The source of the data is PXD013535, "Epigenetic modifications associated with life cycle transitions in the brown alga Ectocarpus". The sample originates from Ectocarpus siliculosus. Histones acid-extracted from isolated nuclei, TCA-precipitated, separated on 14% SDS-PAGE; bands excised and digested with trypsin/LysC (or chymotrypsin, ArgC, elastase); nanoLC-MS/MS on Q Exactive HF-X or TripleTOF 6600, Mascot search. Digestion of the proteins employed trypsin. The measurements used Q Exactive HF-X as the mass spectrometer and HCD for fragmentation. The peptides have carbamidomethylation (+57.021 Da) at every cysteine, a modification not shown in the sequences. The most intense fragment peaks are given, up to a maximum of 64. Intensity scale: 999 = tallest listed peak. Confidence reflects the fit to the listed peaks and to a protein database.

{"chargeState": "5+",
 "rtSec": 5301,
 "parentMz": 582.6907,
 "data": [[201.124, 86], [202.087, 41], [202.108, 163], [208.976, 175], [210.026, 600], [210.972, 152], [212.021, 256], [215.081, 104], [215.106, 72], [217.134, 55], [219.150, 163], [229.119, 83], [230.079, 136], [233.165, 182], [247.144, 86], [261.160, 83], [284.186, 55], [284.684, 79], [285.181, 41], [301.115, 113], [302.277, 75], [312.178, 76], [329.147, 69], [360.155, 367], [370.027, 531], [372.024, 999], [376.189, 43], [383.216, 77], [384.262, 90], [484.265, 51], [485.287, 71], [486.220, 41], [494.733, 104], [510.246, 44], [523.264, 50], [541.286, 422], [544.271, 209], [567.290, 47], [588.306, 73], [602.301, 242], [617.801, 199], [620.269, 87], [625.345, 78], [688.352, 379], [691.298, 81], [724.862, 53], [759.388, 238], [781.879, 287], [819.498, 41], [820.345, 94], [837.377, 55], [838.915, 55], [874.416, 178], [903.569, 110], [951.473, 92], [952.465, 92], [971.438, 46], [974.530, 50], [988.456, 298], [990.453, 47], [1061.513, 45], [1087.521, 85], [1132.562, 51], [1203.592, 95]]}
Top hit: NDKDFAEKLAAPFDLFVNDAFGTAHR
How sure: 99%
Modified residues: none
Calculated mass: 2908.4144 Da
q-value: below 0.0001
Organism: Ectocarpus siliculosus
Explained peaks: y2 = 312.178, y3 = 383.216, y4 = 484.265, y5 = 541.286, y6 = 688.352, y7 = 759.388, y8 = 874.416, y9 = 988.456, y9(2+) = 494.733, y10 = 1087.521, y10(2+) = 544.271, y11(2+) = 617.801, b2 = 230.079, b5 = 620.269, b6 = 691.298, b7 = 820.345, b9 = 1061.513, b10 = 1132.562, b11 = 1203.592, b11(2+) = 602.301, b14(2+) = 781.879, y5-H2O = 523.264, y9-NH3 = 971.438, y9-NH3(2+) = 486.220, b17-H2O(2+) = 952.465, int. NDA = 301.115, int. VND = 329.147, int. PFD = 360.155, int. FDL = 376.189, int. KLAA = 384.262